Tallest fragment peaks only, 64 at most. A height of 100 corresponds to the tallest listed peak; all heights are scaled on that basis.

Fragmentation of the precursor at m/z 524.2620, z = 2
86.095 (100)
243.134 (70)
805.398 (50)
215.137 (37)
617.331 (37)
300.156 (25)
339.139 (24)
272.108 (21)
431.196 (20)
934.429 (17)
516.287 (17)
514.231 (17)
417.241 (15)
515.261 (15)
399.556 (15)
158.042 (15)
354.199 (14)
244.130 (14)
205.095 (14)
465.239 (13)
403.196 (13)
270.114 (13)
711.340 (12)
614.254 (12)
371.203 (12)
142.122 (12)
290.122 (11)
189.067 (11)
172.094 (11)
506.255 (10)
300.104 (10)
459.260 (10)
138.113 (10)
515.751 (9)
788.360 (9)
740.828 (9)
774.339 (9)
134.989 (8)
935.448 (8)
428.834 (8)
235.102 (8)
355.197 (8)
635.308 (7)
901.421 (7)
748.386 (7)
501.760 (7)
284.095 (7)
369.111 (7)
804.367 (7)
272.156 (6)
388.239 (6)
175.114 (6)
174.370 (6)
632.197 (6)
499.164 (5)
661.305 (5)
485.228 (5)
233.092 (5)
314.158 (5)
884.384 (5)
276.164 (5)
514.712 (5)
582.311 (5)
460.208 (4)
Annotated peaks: 459.260 [y4] | 516.287 [y5] | 617.331 [y6] | 748.386 [y7] | 805.398 [y8] | 403.196 [y8^2+] | 934.429 [y9] | 243.134 [b2] | 300.156 [b3] | 431.196 [b4] | 774.339 [b8] | 371.203 [y3-NH3] | 788.360 [y8-NH3] | 514.231 [b5-H2O] | 215.137 [a2] | 272.156 [a3] | 515.261 [precursor-H2O^2+] | 515.751 [precursor-NH3^2+] | 189.067 [internal-GM] | 86.095 [imm(L/I)]
Suggested sequence: IEGMTGANVR
Reliability: strong
Calculated monoisotopic mass: 1046.5179 Da | Error: -8.0 ppm | Order taken from the database: A7-N8, V9-R10

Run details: The sample derives from Morus alba. The sample: material: suspension culture cells; extract: total protein, phenol extraction, tryptic digest. Protease for the digest: trypsin. Acquisition: CID on 6550 iFunnel Q-TOF LC/MS.